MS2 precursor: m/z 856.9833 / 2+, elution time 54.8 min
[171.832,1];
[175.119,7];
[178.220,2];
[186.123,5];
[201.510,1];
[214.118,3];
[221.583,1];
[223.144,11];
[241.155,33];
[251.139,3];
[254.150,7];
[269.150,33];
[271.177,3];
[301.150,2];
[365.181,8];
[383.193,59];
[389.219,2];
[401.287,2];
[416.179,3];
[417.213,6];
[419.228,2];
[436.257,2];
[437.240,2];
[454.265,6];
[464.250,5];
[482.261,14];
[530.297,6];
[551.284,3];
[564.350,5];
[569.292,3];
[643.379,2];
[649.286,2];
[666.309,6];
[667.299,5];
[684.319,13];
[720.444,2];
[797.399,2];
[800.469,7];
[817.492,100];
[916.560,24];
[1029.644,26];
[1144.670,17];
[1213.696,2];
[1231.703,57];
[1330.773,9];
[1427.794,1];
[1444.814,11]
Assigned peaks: 175.119 y1 +R; 401.287 y3 +II; 564.350 y4 +Y; 720.444 y6 +GV; 817.492 y7 +P; 916.560 y8 +V; 1029.644 y9 +L; 1144.670 y10 +D; 1231.703 y11 +S; 1330.773 y12 +V; 1444.814 y13 +N; 269.150 b2 +(+26)-EL; 383.193 b3 +N; 482.261 b4 +V; 569.292 b5 +S; 684.319 b6 +D; 797.399 b7 +L; 271.177 y2-17; 800.469 y7-17; 1213.696 y11-18; 1427.794 y13-17; 251.139 b2-18; 365.181 b3-18; 464.250 b4-18; 551.284 b5-18; 666.309 b6-18; 667.299 b6-17; 241.155 a2; 454.265 a4; 186.123 int NV-28; 214.118 int NV; 254.150 int VPG; 301.150 int NVS; 416.179 int NVSD; 417.213 int PGVY; 530.297 int PGVYI; 643.379 int PGVYII
Proposed peptide: (+26)-ELNVSDLVPGVYIIR
Reliability: fairly confident, 90%
Modifications: an acetaldehyde adduct on the N-terminus
Calculated mass: 1711.9509 Da
Precursor mass error: +0.7 ppm
Intensity explained: 95%
Backbone bonds with an ion: 11 of 14
Protein's organism: Flavobacterium johnsoniae
Measured neutral mass: 1711.952 Da

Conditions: Sampled organism(s): Flavobacterium johnsoniae UW101. Experimental condition: strain: UW101; extract: SDS-PAGE gel bands, trypsin digest. Enzyme used for proteolysis: trypsin. Acquisition was done on Orbitrap Fusion Lumos.